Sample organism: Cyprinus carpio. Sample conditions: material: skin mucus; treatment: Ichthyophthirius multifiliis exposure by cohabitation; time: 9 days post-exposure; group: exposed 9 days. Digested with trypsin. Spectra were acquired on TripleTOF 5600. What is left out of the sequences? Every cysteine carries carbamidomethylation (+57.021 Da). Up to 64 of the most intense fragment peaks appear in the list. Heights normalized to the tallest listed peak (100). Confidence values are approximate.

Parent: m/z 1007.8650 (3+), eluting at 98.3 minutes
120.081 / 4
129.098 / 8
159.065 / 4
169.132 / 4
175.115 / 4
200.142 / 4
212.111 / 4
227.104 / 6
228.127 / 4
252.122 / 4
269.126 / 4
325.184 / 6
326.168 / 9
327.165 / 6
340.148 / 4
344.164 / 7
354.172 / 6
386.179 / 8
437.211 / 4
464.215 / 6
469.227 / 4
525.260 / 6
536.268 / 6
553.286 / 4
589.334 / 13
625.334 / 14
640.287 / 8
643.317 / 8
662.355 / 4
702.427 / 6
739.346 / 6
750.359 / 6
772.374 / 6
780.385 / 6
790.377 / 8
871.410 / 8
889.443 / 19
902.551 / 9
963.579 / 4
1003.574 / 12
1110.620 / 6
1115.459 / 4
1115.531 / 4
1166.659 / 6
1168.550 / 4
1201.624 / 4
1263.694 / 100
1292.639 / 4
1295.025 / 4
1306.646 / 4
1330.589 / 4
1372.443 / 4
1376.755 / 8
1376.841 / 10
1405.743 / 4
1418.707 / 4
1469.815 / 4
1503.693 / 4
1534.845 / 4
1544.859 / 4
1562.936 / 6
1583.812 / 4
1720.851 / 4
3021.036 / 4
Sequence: YTPAASAAGVPEVSSASVIPYTLSLSVEVR (90%)
Chemical formula: C135H217N33O45
Calculated monoisotopic mass: 3020.5706 Da
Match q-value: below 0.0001
Residues whose order the peaks leave open: Y1-G9, P11-E12, V13-V18, T22-S24, S26-R30
Assignments: 227.10 [internal-PE], 327.17 [internal-PAAS], 344.16 [b3-H2O], 589.33 [y5], 702.43 [y6], 772.37 [b9-H2O], 790.38 [b9], 889.44 [b10], 1003.57 [y9], 1115.53 [b12], 1166.66 [y10], 1263.69 [y11], 1376.76 [y12], 1544.86 [y14-H2O]